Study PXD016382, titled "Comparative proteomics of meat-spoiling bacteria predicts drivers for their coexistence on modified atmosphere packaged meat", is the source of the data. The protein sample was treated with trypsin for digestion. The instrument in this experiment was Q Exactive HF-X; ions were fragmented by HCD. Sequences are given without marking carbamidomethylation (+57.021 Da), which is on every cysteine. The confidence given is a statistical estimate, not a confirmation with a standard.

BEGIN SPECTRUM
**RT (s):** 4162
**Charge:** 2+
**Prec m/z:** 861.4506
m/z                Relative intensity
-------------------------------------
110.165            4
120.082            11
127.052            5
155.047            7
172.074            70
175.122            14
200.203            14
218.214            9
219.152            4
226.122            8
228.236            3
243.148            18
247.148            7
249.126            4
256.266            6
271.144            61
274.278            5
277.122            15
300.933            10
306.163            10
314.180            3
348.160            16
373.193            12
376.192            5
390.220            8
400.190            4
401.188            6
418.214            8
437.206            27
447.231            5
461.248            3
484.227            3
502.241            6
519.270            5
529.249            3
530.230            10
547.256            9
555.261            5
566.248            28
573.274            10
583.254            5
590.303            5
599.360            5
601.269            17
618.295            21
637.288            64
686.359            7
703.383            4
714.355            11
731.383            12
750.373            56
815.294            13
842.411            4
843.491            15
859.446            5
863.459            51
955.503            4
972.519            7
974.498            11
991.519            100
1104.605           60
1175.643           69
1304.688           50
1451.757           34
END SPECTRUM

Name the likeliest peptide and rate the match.
1. GNVFEAIQLLAEMMR: almost certain, 99%

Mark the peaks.
175.122 -> y_1 | 306.163 -> y_2 | 437.206 -> y_3 | 566.248 -> y_4 | 637.288 -> y_5 | 750.373 -> y_6 | 863.459 -> y_7 | 991.519 -> y_8 | 1104.605 -> y_9 | 1175.643 -> y_10 | 1304.688 -> y_11 | 1451.757 -> y_12 | 172.074 -> b_2 | 271.144 -> b_3 | 418.214 -> b_4 | 547.256 -> b_5 | 618.295 -> b_6 | 731.383 -> b_7 | 859.446 -> b_8 | 972.519 -> b_9 | 974.498 -> y_8-NH3 | 155.047 -> b_2-NH3 | 401.188 -> b_4-NH3 | 529.249 -> b_5-H2O | 530.230 -> b_5-NH3 | 601.269 -> b_6-NH3 | 714.355 -> b_7-NH3 | 842.411 -> b_8-NH3 | 955.503 -> b_9-NH3 | 243.148 -> a_3 | 390.220 -> a_4 | 590.303 -> a_6 | 703.383 -> a_7 | 219.152 -> int. VF-CO | 247.148 -> int. VF | 249.126 -> int. FE-CO | 277.122 -> int. FE | 348.160 -> int. FEA | 376.192 -> int. VFE | 447.231 -> int. VFEA | 461.248 -> int. FEAI | 120.082 -> immonium F

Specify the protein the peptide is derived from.
Putative gluconeogenesis factor (CKN69_00490, A0A5F0MHS6, Carnobacterium divergens), residues 110 to 124 (other genes whose proteins hold it: 1).

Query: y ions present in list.
y1, y2, y3, y4, y5, y6, y7, y8, y9, y10, y11 and y12.

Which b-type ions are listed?
b2, b3, b4, b5, b6, b7, b8 and b9.

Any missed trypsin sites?
No, none.